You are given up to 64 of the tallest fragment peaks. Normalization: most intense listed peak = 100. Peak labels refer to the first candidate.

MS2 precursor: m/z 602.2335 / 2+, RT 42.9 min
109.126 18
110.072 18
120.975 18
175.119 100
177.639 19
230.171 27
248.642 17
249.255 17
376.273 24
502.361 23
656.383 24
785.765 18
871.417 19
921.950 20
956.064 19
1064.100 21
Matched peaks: none
Proposed peptides: no peptide assigned
Neutral mass: 1202.452 Da

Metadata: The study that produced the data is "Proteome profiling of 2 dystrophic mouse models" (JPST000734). The origin of the sample is Mus musculus. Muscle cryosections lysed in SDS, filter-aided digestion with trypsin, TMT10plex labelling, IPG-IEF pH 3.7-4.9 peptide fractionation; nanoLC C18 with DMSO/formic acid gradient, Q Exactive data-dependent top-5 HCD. Conditions of this sample: strain: C57BL/6 background; material: tibialis anterior muscle; health: mixed: healthy and Duchenne muscular dystrophy models; time: 80 weeks of age; multiplexed genotypes: wild type, mdx, mdx52 (3 mice each); fraction: IEF fraction 13. Protein cleavage by trypsin. For these measurements the instrument was Q Exactive and fragmentation was done by HCD.